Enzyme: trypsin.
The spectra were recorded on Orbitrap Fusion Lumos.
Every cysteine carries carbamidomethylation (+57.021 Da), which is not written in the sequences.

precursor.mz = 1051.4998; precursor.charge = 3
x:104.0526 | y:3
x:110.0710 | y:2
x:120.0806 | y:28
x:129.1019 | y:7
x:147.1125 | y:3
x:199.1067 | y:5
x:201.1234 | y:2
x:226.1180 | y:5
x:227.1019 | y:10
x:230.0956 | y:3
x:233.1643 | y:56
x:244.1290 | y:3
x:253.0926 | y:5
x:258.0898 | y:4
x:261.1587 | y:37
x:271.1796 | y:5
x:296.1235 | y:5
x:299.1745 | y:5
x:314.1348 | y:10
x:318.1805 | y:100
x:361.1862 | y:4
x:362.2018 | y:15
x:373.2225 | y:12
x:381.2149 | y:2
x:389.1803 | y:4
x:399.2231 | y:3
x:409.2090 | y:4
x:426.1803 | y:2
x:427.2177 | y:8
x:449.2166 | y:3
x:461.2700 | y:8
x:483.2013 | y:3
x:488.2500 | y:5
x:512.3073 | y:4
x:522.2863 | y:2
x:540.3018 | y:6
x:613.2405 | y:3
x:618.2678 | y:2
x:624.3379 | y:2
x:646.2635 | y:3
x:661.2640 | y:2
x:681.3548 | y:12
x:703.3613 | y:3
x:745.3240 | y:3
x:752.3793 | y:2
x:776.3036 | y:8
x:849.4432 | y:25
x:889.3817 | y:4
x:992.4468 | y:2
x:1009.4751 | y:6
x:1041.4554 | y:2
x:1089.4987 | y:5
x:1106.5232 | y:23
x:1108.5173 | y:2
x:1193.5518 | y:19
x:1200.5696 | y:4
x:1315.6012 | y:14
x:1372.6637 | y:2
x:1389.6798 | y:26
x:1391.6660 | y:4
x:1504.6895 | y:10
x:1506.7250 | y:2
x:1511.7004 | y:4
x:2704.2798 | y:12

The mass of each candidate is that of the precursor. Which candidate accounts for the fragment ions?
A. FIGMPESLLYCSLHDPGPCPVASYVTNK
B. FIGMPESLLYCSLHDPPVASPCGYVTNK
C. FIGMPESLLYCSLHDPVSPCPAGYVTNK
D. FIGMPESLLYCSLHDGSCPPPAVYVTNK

Candidate C.

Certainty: 0.99
Matched peaks:
318.1805,b(3)+
233.1643,a(2)+
261.1587,b(2)+
120.0806,F immonium
1389.6798,y(13)+
849.4432,y(8)+
1106.5232,y(10)+
1193.5518,y(11)+
362.2018,y(3)+
2704.2798,y(24)+
681.3548,y(6)+
314.1348,internal-PES
1504.6895,y(14)+
227.1019,internal-PE
461.2700,y(4)+
427.2177,internal-PESL
129.1019,y(1)-H2O+
540.3018,internal-PESLL
1009.4751,y(9)+
226.1180,internal-PAG
1089.4987,y(10)-NH3+
296.1235,internal-PES-H2O
199.1067,internal-PE-CO
253.0926,internal-HD
488.2500,internal-PAGYV
389.1803,internal-PAGY
258.0898,internal-PC
646.2635,internal-PCPAGY
147.1125,y(1)+
703.3613,internal-PESLLY
244.1290,y(2)-NH3+
230.0956,internal-PC-CO
483.2013,internal-PCPAG
449.2166,b(4)+
104.0526,M immonium
381.2149,internal-PVSP
1372.6637,y(13)-NH3+
426.1803,internal-PCPA
992.4468,y(9)-NH3+
201.1234,internal-SL
624.3379,y(5)+
110.0710,H immonium